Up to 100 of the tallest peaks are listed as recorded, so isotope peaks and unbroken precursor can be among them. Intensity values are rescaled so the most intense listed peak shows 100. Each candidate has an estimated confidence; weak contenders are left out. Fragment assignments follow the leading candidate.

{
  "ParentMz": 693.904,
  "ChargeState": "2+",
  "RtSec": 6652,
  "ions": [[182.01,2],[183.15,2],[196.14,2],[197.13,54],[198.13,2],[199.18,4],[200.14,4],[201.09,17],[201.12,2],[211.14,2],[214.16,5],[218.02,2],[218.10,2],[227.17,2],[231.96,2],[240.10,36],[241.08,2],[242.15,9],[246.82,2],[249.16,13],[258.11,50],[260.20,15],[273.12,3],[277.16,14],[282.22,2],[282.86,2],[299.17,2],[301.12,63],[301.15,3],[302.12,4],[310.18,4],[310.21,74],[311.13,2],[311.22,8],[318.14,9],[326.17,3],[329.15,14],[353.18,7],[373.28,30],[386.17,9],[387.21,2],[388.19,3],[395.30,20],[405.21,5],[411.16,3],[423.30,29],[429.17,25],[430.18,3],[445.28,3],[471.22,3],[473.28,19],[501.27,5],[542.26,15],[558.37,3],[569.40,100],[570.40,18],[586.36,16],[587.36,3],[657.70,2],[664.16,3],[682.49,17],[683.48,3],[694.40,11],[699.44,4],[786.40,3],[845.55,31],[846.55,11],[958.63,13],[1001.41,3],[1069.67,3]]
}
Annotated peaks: [(260.20, "y(2) +IK"), (373.28, "y(3) +L"), (569.40, "y(5) +PV"), (682.49, "y(6) +I"), (845.55, "y(7) +Y"), (958.63, "y(8) +I"), (301.12, "b(3) +[+43.0058]-GAE"), (429.17, "b(4) +Q"), (542.26, "b(5) +I"), (1069.67, "y(9)-NH3"), (411.16, "b(4)-H2O"), (273.12, "a(3)"), (310.21, "int(IPV)"), (311.13, "int(AEQ-H2O)"), (329.15, "int(AEQ)"), (405.21, "int(QIY)"), (423.30, "int(IPVL)"), (473.28, "int(YIPV)"), (302.12, "b(3) isotope"), (311.22, "int(IPV) isotope"), (430.18, "b(4) isotope"), (570.40, "y(5) isotope"), (846.55, "y(7) isotope")]
Best candidate: [+43.0058]-GAEQIYIPVLIK
Posterior probability: 0.85
Also possible: another sequence or form - 0.15
Observed mass: 1385.793 Da

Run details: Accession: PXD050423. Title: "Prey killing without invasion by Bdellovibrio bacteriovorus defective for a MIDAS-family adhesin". Proteomics of empty E. coli prey bdelloplasts left after predation by a Bdellovibrio bacteriovorus mutant lacking the MIDAS adhesin gene bd0875. The aim was to show that predator proteins secreted during failed invasion remain in the dead prey. A single enriched sample was analysed. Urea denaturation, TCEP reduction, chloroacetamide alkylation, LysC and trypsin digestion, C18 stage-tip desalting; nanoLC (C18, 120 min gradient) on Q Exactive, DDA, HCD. Recorded for this sample: organism: Escherichia coli prey with Bdellovibrio bacteriovorus predator; strain: B. bacteriovorus HD100 Δbd0875 on E. coli S17-1; material: empty bdelloplasts enriched by Percoll gradient; genotype: predator deletion of bd0875 (MIDAS adhesin). Proteolysis: trypsin. The fragmentation method was HCD, and the measurements were made on Q Exactive.